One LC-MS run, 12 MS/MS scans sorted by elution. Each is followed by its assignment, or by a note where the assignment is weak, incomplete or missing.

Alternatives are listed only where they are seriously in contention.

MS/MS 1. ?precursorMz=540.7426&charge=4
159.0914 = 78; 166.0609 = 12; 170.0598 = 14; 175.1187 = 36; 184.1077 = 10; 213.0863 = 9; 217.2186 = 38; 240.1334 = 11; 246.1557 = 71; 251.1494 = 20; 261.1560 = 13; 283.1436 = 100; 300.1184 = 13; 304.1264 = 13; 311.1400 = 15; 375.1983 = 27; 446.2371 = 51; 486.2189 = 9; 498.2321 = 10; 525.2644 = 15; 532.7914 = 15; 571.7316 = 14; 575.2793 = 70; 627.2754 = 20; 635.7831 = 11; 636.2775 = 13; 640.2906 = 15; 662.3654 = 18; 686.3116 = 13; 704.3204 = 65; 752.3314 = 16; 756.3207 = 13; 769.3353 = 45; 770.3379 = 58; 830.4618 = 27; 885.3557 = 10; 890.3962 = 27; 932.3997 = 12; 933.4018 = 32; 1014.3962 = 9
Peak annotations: 159.0914 -> immonium W, 175.1187 -> y1, 213.0863 -> b2-NH3, 240.1334 -> internal-E(-18.01)K, 246.1557 -> y2, 375.1983 -> y3, 446.2371 -> y4, 486.2189 -> b11+++, 498.2321 -> b4-NH3, 571.7316 -> b9++, 575.2793 -> y5, 627.2754 -> b5-NH3, 635.7831 -> b10++, 686.3116 -> y6-H2O, 704.3204 -> y6, 756.3207 -> b6-NH3, 885.3557 -> b7-NH3, 890.3962 -> y7, 1014.3962 -> b8-NH3
Shortlist:
  QTEREEEEE(-18.01)KWEEAEAR	moderate
  QTEREEEE(-18.01)EKWEEAEAR	very weak

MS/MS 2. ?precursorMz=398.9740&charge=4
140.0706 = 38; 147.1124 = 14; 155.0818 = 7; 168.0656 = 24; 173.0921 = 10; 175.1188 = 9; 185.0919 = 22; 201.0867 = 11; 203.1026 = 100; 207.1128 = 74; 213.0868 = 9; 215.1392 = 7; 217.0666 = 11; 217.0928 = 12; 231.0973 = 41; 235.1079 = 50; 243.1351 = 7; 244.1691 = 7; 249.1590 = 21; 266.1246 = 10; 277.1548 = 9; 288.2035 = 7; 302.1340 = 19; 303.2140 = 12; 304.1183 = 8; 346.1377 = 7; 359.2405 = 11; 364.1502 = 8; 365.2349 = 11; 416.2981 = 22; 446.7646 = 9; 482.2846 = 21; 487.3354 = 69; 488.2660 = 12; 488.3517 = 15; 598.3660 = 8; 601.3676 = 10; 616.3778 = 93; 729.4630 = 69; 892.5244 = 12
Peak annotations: -
Shortlist: no confident match

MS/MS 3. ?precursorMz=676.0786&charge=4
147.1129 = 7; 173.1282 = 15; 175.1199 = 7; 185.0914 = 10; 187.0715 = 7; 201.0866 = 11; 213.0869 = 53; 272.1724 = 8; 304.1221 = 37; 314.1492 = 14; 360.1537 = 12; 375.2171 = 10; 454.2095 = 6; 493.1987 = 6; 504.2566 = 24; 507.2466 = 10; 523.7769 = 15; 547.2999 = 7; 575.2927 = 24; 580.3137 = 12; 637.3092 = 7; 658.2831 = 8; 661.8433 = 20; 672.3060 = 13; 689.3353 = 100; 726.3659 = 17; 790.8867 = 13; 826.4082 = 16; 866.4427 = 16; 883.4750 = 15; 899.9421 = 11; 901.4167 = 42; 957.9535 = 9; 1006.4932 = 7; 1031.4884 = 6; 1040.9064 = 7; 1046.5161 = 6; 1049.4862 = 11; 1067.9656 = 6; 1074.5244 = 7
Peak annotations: 175.1199 -> y1, 185.0914 -> internal-PD-CO, 201.0866 -> internal-AE, 213.0869 -> internal-PD, 272.1724 -> y2, 360.1537 -> internal-PDF, 375.2171 -> b3, 504.2566 -> b4, 523.7769 -> y8++, 547.2999 -> a5, 575.2927 -> b5, 580.3137 -> y9++, 661.8433 -> y10++, 672.3060 -> b6-NH3, 689.3353 -> b6, 726.3659 -> y11++, 790.8867 -> y12++, 826.4082 -> y13++, 866.4427 -> y7-NH3, 883.4750 -> y7, 899.9421 -> y14++, 901.4167 -> b8
Shortlist:
  RFAEANPDFAEEYLYPEQTRPR picked at isotope +2	very strong
PTMs: none; Molecular formula: C121H175N33O38; Monoisotopic mass: 2698.2776 Da; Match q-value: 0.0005

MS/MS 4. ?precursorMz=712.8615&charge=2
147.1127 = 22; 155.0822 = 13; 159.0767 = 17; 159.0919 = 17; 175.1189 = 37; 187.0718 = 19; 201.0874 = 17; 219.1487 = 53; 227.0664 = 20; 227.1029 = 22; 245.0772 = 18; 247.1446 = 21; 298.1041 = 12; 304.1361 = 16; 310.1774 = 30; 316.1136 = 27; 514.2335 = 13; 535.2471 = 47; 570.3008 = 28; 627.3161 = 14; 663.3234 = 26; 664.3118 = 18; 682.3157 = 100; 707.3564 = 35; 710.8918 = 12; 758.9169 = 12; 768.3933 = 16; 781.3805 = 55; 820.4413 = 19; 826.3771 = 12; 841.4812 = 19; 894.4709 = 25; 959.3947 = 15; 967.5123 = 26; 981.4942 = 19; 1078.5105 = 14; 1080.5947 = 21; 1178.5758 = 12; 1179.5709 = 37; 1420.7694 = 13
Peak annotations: 159.0767 -> internal-GT, 175.1189 -> y1, 219.1487 -> a2, 247.1446 -> b2, 514.2335 -> b5-NH3, 535.2471 -> y5, 627.3161 -> b6-NH3, 663.3234 -> y12++, 664.3118 -> y6-H2O, 682.3157 -> y6, 781.3805 -> y7, 894.4709 -> y8, 981.4942 -> y9, 1078.5105 -> y10-NH3, 1178.5758 -> y11
Shortlist:
  VFT(-18.01)NSLVFGTSDR	strong
PTMs: dehydration on T3; Molecular formula: C64H97N17O20; Monoisotopic mass: 1423.7096 Da; Precursor mass error: -0.8 ppm; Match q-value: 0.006

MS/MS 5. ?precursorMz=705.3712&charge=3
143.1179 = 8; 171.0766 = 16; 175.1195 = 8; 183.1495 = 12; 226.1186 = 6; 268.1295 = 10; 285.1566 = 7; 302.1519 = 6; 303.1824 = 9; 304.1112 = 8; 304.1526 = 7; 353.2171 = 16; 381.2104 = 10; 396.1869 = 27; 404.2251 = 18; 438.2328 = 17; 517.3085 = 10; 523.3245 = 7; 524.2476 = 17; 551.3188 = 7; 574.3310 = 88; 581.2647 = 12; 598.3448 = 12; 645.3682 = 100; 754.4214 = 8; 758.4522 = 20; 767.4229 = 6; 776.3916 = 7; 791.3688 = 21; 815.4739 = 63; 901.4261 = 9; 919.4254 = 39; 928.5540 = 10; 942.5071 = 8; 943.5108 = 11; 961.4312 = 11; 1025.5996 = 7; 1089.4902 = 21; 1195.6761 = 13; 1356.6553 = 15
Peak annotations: 171.0766 -> internal-P(+15.99)G, 175.1195 -> y1, 226.1186 -> internal-PQ, 268.1295 -> internal-P(+15.99)GP, 303.1824 -> y3, 381.2104 -> internal-P(+15.99)GPL, 396.1869 -> b5, 404.2251 -> y4, 438.2328 -> internal-P(+15.99)GPLG, 517.3085 -> y5, 524.2476 -> b6, 551.3188 -> internal-P(+15.99)GPLGI, 574.3310 -> y6, 581.2647 -> b7, 598.3448 -> y13++, 645.3682 -> y7, 758.4522 -> y8, 767.4229 -> y17++, 791.3688 -> b9, 815.4739 -> y9, 901.4261 -> b11-H2O, 919.4254 -> b11, 928.5540 -> y10, 1025.5996 -> y11, 1089.4902 -> b13, 1195.6761 -> y13, 1356.6553 -> b16
Shortlist:
  GAP(+15.99)GPQGPP(+15.99)GAP(+15.99)GPLGIAGLTGAR	weak
  GAPGP(+15.99)QGPP(+15.99)GAP(+15.99)GPLGIAGLTGAR	very weak

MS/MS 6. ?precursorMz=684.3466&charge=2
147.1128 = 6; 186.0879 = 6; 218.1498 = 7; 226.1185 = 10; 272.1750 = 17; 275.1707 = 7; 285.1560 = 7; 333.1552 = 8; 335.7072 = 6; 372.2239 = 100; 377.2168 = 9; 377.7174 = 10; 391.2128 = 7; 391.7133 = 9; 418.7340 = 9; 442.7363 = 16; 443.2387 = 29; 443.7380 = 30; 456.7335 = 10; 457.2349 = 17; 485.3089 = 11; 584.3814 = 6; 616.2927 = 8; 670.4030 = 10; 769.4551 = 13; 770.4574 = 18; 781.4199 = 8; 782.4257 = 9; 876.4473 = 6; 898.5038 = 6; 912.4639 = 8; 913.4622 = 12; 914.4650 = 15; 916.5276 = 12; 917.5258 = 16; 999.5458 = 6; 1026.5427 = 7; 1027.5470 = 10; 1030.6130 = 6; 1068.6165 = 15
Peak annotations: 147.1128 -> y1, 218.1498 -> y2, 616.2927 -> y6, 876.4473 -> y8
Shortlist:
  SGAYLFLPDGEAK	moderate

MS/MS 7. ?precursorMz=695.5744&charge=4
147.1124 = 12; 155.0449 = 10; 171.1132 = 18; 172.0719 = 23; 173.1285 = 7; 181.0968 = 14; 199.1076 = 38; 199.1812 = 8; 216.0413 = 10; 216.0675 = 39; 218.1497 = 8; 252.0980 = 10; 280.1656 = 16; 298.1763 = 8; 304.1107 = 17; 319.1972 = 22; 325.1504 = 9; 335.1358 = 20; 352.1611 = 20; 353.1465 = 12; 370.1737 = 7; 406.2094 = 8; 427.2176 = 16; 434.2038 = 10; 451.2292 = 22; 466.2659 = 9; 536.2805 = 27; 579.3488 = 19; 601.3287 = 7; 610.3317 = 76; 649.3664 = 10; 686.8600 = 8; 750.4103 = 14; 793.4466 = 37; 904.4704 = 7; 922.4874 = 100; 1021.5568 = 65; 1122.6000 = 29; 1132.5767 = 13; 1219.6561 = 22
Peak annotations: -
Shortlist: no confident match

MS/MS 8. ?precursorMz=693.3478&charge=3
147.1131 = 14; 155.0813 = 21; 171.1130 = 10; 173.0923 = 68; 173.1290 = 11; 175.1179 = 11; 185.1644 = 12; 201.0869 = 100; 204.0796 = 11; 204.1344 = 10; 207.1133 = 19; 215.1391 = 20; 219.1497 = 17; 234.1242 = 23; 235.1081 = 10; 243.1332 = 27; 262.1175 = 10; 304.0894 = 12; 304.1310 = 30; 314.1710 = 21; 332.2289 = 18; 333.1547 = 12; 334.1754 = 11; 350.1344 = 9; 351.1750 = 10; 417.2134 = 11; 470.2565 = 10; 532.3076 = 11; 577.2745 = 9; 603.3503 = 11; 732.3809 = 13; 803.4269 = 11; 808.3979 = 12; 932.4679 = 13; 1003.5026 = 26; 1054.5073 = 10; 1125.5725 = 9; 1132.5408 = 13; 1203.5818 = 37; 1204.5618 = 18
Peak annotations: 147.1131 -> y1, 171.1130 -> internal-GL, 173.0923 -> a2, 201.0869 -> b2, 215.1391 -> internal-EL-CO, 243.1332 -> internal-EL, 314.1710 -> b3, 332.2289 -> y2, 334.1754 -> internal-YGL, 350.1344 -> internal-EYG, 532.3076 -> y4, 603.3503 -> y5, 732.3809 -> y6, 803.4269 -> y7, 932.4679 -> y8, 1003.5026 -> y9, 1132.5408 -> y10, 1203.5818 -> y11
Shortlist:
  AELEYGLVAEAEAEAAEK(+57.02)K	moderate
  AELEYGLVAEAEAEAAEKK(+57.02)	very weak

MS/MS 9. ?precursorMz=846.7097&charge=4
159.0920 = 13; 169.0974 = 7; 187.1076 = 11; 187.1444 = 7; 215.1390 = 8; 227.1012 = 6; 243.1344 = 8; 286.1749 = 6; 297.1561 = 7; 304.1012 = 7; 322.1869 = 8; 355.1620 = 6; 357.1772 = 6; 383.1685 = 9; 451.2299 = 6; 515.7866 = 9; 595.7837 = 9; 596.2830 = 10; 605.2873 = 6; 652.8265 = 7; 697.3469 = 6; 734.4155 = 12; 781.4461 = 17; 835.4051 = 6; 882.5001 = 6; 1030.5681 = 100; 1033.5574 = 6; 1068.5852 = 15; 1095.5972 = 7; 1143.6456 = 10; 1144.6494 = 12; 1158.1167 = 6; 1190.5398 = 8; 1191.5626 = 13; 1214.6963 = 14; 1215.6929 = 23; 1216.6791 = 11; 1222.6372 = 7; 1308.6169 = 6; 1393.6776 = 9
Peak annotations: 159.0920 -> immonium W, 781.4461 -> b7, 882.5001 -> b8, 1068.5852 -> b9, 1158.1167 -> y22++
Shortlist:
  LPDRLSVTWPEGDELLPNEIRPAGTPIGALR picked at isotope +1	weak

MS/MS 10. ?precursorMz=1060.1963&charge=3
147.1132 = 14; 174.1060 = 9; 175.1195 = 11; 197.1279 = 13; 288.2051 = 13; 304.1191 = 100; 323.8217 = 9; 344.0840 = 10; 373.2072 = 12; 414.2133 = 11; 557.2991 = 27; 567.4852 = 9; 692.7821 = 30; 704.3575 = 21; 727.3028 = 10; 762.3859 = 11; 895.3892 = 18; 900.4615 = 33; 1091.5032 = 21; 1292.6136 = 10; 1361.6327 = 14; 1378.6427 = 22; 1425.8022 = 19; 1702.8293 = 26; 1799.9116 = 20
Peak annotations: 147.1132 -> y1, 197.1279 -> internal-PV, 373.2072 -> y3, 557.2991 -> y5, 704.3575 -> y6, 727.3028 -> b8, 895.3892 -> b10, 900.4615 -> y17++, 1091.5032 -> b12, 1361.6327 -> b15-NH3, 1378.6427 -> b15, 1799.9116 -> y17
Shortlist:
  GQGPNSGEPAPVLSSPPPADVSTFLAFPSPEK picked at isotope +1	strong
PTMs: none; Molecular formula: C143H217N35O47; Monoisotopic mass: 3176.5666 Da; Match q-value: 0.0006

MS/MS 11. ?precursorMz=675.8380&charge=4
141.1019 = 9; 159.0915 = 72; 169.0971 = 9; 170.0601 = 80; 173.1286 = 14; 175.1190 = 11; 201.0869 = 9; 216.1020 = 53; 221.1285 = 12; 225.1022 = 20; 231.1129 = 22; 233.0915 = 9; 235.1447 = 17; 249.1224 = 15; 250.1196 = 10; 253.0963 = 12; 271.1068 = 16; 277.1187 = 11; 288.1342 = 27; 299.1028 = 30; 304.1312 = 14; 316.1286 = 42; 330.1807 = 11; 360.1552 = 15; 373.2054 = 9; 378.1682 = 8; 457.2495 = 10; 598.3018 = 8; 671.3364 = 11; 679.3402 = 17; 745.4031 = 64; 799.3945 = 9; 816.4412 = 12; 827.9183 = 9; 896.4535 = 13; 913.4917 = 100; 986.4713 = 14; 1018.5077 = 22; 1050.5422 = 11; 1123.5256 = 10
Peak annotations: 141.1019 -> internal-PA-CO, 159.0915 -> immonium W, 169.0971 -> internal-PA, 175.1190 -> y1, 201.0869 -> internal-EA, 221.1285 -> internal-FT-CO, 231.1129 -> internal-FT-H2O, 249.1224 -> internal-FT, 277.1187 -> internal-EF, 288.1342 -> a2, 316.1286 -> b2, 360.1552 -> internal-EFT-H2O, 373.2054 -> y6++, 378.1682 -> internal-EFT, 457.2495 -> y8++, 671.3364 -> y12++, 679.3402 -> b11++, 745.4031 -> y6, 816.4412 -> y7, 827.9183 -> y15++, 896.4535 -> y16++, 913.4917 -> y8, 1018.5077 -> y18++, 1050.5422 -> y9
Shortlist:
  WEFTVPFHEALSGFHPAPLC(+57.02)SIR picked at isotope +2	strong
PTMs: carbamidomethylation on C20; Molecular formula: C127H180N32O32S; Monoisotopic mass: 2697.3162 Da; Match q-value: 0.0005

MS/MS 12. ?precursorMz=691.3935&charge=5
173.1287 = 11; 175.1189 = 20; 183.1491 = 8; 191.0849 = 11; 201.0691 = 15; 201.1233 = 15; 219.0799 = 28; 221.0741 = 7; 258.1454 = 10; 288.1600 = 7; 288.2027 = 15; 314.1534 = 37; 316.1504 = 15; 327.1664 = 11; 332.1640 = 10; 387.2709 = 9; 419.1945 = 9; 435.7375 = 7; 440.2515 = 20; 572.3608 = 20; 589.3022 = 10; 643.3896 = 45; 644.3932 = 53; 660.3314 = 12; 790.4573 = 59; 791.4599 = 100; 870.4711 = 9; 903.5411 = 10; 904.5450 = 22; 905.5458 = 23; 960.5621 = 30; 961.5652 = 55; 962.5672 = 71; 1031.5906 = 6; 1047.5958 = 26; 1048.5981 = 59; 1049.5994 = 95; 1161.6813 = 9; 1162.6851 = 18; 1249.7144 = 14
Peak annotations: 175.1189 -> y1, 435.7375 -> y8++, 660.3314 -> y6, 870.4711 -> y8, 1031.5906 -> b9-H2O, 1049.5994 -> b9
Shortlist:
  KKPIQEPEVPQLDVPSLRPIFGIPLADAVER picked at isotope +1	weak

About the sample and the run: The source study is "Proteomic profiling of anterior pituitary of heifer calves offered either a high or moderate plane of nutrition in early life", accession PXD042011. Sample origin: Bos taurus. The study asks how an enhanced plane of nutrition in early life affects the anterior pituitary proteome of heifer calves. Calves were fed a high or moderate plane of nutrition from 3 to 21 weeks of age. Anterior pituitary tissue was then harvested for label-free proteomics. Frozen pituitary tissue was bead-homogenised and the protein extracted, then digested with the PreOmics iST kit. Label-free LC-MS/MS used an M-Class UPLC coupled to a Q Exactive HF-X in random order. Proteins were quantified with MaxQuant. The peptides come from proteins digested with trypsin. The fragmentation method was HCD.